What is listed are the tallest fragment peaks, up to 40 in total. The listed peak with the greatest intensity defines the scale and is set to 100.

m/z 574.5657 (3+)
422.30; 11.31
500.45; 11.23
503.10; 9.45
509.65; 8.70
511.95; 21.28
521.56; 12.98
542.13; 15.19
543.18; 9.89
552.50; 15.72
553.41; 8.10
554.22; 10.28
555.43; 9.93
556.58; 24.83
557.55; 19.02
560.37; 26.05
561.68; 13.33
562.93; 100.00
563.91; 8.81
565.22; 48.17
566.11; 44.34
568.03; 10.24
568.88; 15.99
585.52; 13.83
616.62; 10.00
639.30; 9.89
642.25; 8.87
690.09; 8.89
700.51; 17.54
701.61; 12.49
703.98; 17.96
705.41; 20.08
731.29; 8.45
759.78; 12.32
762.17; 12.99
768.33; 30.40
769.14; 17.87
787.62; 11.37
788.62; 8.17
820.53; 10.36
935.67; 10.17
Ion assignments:
422.30: y4
585.52: y5
700.51: y6
787.62: y7
509.65: y9++
705.41: b6
820.53: b7
511.95: b9++
Leading candidate: KDNESMDDSDYTSSK
Probability: 99%
Alternatives: none close
Modified residues: none | Calculated mass: 1720.6734 Da | Error: +1.1 ppm | Matched intensity: 16% | Bonds covered: 6 of 14 | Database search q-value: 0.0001 | Order taken from the database: K1-M6, T12-K15

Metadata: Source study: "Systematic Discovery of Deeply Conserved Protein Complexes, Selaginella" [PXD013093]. Sample species: Selaginella moellendorffii. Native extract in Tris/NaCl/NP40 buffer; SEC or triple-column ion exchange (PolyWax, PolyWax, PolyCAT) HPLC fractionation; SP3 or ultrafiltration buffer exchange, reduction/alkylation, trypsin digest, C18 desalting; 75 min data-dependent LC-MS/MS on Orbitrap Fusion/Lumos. Experimental condition: run type: fraction series; material: green tissue; extract: native protein extract, size exclusion chromatography; fraction: SEC fraction 20. The digesting enzyme was trypsin. The spectra were recorded on Orbitrap Fusion Lumos. Fragment masses are of low resolution, good to about 0.5 m/z.